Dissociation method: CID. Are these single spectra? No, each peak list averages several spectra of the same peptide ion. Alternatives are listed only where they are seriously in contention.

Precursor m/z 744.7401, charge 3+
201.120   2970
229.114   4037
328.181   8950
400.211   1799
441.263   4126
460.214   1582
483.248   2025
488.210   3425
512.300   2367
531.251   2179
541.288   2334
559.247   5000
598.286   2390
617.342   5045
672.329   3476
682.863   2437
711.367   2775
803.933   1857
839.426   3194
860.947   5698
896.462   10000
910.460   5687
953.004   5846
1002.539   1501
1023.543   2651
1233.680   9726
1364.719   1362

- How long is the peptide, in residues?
  Number of residues: 21.

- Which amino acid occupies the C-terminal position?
  Lysine (K)

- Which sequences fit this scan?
  DLVLAN[Deamidated]GALMPLLAQLNEHAK
Est. probability: 99%

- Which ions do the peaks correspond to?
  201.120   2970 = a2
229.114   4037 = b2
328.181   8950 = b3
400.211   1799 = none
441.263   4126 = b4
460.214   1582 = none
483.248   2025 = none
488.210   3425 = none
512.300   2367 = b5
531.251   2179 = none
541.288   2334 = none
559.247   5000 = none
598.286   2390 = y5
617.342   5045 = y11^2+
672.329   3476 = none
682.863   2437 = y12^2+
711.367   2775 = y6
803.933   1857 = none
839.426   3194 = y7
860.947   5698 = y16^2+
896.462   10000 = y17^2+
910.460   5687 = y8
953.004   5846 = y18^2+
1002.539   1501 = y19^2+
1023.543   2651 = y9
1233.680   9726 = y11
1364.719   1362 = y12